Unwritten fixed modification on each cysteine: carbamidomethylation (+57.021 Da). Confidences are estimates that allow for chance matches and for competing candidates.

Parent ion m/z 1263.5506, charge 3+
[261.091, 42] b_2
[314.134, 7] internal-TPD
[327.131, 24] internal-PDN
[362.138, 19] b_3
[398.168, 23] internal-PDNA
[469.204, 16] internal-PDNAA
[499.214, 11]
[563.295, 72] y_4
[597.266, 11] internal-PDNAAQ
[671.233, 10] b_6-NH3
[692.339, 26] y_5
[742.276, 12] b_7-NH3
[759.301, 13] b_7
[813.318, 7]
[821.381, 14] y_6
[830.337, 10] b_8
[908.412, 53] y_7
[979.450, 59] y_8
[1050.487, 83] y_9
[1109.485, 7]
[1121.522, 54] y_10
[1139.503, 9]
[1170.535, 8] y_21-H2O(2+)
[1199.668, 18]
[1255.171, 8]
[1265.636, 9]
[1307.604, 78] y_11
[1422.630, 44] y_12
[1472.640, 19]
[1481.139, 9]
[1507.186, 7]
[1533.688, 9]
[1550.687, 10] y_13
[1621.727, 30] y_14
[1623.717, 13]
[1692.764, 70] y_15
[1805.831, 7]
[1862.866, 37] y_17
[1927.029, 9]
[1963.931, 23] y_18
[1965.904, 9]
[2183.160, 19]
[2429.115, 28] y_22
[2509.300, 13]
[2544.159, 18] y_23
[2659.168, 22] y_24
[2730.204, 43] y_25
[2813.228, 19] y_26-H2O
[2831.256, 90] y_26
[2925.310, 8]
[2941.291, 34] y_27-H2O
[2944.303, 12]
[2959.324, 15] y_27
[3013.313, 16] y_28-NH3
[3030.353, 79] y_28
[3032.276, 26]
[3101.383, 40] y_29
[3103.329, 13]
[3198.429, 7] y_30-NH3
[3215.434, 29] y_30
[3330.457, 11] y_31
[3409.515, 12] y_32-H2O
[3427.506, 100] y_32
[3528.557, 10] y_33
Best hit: METPDNAAQTADDAQEHTGIAAQDWAAASEEPQYR (99%)
Monoisotopic mass: 3787.6292 Da | Species: Streptomyces rimosus | Observed mass: 3787.630 Da

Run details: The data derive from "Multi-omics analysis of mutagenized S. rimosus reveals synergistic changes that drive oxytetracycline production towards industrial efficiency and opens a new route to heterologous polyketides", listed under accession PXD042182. In terms of species, the sample is from Streptomyces rimosus subsp. rimosus. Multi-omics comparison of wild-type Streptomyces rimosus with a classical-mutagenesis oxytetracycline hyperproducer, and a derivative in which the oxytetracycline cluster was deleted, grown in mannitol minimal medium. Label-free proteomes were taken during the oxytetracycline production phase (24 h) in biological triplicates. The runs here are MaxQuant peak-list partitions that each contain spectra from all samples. Sample details: material: cells. The peptides come from proteins digested with trypsin. The experiment used Q Exactive HF as its mass spectrometer. Charge deconvolution was applied to those fragments whose charge was readable.